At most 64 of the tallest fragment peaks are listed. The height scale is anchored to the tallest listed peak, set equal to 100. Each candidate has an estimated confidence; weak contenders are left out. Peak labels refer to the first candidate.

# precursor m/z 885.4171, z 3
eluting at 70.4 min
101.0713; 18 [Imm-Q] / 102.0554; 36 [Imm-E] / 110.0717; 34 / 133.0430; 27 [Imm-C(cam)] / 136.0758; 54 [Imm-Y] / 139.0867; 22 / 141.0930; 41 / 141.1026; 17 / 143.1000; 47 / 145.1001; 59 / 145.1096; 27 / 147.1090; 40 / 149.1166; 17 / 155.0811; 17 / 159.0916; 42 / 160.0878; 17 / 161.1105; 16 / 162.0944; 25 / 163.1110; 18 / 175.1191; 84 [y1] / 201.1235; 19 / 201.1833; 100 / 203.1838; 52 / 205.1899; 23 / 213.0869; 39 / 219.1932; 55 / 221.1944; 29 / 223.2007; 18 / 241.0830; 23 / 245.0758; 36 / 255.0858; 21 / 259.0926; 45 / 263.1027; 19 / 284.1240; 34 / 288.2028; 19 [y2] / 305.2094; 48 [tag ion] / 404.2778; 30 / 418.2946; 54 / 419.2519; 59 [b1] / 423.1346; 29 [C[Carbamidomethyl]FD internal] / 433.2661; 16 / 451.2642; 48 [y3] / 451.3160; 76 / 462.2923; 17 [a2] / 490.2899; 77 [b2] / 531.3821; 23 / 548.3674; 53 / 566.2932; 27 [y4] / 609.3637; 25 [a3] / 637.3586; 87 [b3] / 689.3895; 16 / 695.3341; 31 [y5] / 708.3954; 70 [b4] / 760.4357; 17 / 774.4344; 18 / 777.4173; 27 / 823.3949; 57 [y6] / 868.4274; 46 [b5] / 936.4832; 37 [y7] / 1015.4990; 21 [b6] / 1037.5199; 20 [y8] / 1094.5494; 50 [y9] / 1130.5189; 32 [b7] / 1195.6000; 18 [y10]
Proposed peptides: {"[iTRAQ8plex]-NAFAC[Carbamidomethyl]FDEEATGTIQEDYLR": "very strong, 99%"}
Mass error: +0.8 ppm
Backbone bonds with an ion: 17 of 19
Precursor neutral mass: 2653.229 Da
Order not fixed by the main ion series: E8-A10

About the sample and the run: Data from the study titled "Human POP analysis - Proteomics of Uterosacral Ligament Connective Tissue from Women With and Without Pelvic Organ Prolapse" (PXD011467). Organism: Homo sapiens. Sample conditions: material: uterosacral ligament connective tissue. Enzymatic digestion was performed using trypsin. The data come from Q Exactive.